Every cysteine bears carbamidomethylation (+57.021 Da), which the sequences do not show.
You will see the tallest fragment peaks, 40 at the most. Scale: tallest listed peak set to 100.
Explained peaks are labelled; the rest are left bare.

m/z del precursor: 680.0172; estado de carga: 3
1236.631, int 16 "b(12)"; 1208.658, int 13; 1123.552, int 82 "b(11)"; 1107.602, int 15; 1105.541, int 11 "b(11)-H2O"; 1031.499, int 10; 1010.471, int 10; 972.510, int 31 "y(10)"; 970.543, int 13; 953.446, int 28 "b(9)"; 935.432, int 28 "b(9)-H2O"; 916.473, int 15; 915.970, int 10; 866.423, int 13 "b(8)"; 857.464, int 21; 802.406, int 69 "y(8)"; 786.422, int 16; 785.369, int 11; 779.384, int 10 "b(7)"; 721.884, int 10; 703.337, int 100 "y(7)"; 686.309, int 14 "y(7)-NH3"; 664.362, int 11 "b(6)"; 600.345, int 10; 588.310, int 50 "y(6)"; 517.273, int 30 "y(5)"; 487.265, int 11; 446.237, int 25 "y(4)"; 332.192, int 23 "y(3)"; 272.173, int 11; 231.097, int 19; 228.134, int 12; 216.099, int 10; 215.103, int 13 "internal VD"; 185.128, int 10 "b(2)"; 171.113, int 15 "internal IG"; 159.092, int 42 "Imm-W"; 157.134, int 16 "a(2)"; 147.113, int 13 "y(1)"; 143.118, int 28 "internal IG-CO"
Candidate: LAWVGHDSSIGIVDAANGQK
Certainty: very strong
Chemical formula: C89H140N26O29
Calculated monoisotopic mass: 2037.0280 Da
Error: +0.9 ppm
Intensity explained: 76%
Cleavages seen: 14 of 19
Protein: Actin-related protein 2/3 complex subunit (DPMN_024500, A0A9D4RBN6)
Order taken from the database: L1-A2, W3-H6, G18-Q19

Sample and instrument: Sample: Dreissena polymorpha. Protein digestion was performed with trypsin. Acquisition instrument: Q Exactive.